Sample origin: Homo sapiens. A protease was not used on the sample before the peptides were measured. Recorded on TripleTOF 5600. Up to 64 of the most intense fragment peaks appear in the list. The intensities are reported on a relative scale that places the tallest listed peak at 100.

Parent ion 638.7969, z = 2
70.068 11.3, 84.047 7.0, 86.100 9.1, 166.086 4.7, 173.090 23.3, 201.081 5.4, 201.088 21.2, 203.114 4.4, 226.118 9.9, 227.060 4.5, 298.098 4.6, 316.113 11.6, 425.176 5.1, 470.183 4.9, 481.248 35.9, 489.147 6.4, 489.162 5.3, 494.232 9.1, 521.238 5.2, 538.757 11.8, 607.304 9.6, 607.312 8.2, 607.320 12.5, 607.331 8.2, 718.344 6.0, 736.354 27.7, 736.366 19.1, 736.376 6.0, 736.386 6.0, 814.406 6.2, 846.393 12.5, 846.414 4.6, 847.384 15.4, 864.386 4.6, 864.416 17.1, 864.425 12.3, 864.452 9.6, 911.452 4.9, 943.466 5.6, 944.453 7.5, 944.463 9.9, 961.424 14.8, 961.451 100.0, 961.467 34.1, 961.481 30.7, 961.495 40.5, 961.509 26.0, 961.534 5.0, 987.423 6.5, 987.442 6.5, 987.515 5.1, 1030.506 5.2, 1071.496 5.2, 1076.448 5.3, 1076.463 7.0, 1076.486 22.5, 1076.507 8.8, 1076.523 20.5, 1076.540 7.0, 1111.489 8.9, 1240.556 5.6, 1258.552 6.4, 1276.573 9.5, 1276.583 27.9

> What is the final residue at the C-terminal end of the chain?
F, that is, phenylalanine.

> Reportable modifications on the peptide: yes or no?
None.

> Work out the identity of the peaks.
y1 (166.086) | y4 (494.232) | y5 (607.320) | y6 (736.366) | y7 (864.425) | y8 (961.467) | y8^2 (481.248) | y9 (1076.507) | y9^2 (538.757) | b2 (201.088) | b3 (316.113) | b10 (1111.489) | y6-H2O (718.344) | y7-H2O (846.414) | y7-NH3 (847.384) | y8-H2O (943.466) | y8-NH3 (944.453) | b3-H2O (298.098) | a2 (173.090) | precursor (1276.583) | Imm-P (70.068)

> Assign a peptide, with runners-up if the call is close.
AEDPQELRDGF
Conf.: very strong